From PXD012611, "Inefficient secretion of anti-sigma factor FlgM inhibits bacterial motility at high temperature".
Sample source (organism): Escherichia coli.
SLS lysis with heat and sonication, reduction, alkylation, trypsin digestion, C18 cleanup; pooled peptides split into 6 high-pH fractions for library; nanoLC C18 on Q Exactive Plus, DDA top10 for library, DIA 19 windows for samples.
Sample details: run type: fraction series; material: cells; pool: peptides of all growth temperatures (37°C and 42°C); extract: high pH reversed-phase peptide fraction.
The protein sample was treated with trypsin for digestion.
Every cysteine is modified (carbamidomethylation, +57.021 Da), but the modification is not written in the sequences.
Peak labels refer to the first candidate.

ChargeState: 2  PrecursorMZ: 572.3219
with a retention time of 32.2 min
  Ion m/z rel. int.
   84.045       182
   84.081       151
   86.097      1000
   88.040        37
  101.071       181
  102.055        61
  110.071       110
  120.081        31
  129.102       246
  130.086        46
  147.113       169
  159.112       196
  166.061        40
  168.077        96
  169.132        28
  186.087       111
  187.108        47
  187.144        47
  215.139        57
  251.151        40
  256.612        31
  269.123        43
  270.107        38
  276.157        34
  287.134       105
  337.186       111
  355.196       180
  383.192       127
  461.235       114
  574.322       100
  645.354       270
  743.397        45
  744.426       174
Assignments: 84.045 [immonium E-H2O]; 84.081 [immonium K-NH3]; 86.097 [immonium L/I]; 101.071 [a1]; 102.055 [immonium E]; 129.102 [y1-H2O]; 130.086 [y1-NH3]; 147.113 [y1]; 168.077 [b2-H2O]; 186.087 [b2]; 187.144 [internal TL-CO]; 215.139 [internal TL]; 269.123 [b3-H2O]; 270.107 [b3-NH3]; 276.157 [y2]; 287.134 [b3]; 383.192 [b4-NH3]; 461.235 [y4]; 574.322 [y5]; 645.354 [y6]; 744.426 [y7]
Call: QGTLVAINAEK
Reliability: 99%
Formula: C49H86N14O17 | Calculated monoisotopic mass: 1142.6295 Da | Share of listed intensity explained: 79% | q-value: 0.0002 | Protein: UDP-N-acetyl-D-mannosaminuronic acid transferase (wecG, Q8XAQ3) | Residues: 38-48 | Order not shown by the fragments: Q1-G2, N8-A9